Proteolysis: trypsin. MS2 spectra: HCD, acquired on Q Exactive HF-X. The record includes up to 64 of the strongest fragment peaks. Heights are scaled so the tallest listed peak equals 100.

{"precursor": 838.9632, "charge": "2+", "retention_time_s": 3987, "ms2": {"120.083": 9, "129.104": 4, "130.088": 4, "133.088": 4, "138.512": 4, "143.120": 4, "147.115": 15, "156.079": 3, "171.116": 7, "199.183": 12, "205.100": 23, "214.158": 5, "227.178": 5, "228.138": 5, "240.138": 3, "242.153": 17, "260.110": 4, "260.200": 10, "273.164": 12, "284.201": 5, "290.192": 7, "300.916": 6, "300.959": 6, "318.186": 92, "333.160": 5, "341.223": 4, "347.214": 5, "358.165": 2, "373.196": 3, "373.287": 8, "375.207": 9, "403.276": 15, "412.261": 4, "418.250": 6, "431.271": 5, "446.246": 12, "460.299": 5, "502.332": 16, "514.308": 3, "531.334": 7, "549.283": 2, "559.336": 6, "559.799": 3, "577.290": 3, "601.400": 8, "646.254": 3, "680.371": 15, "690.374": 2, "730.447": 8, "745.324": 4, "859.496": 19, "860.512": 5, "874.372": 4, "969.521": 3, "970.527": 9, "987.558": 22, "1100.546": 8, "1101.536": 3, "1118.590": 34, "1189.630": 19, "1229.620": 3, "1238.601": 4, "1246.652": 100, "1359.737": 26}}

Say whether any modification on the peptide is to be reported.
No modification to report.

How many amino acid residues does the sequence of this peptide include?
Length: 15 residues.

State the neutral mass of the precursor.
Multiplying (m/z − 1.00728) by 2 gives a neutral mass of 1675.912 Da.

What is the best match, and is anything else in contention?
FGIIGAMQEEVELLK 0.99

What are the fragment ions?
{"120.083": "imm F", "129.104": "y1-H2O+", "130.088": "y1-NH3+", "143.120": "internal-GI-CO", "147.115": "y1+", "171.116": "internal-GI", "199.183": "internal-II-CO", "205.100": "b2+", "227.178": "internal-II", "242.153": "internal-IGA", "260.110": "internal-MQ", "260.200": "y2+", "284.201": "internal-GII", "290.192": "a3+", "318.186": "b3+", "341.223": "internal-GIIG", "358.165": "internal-EEV", "373.196": "internal-IGAM", "373.287": "y3+", "403.276": "a4+", "431.271": "b4+", "502.332": "y4+", "531.334": "a6+", "559.336": "b6+", "559.799": "y9++", "601.400": "y5+", "680.371": "y12++", "690.374": "b7+", "730.447": "y6+", "859.496": "y7+", "970.527": "y8-NH3+", "987.558": "y8+", "1118.590": "y9+", "1189.630": "y10+", "1229.620": "y11-NH3+", "1246.652": "y11+", "1359.737": "y12+"}

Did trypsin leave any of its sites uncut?
None were missed.

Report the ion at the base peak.
The ion observed at m/z 1246.652 is y11+. It represents the last 11 residues (GAMQEEVELLK), charge 1+.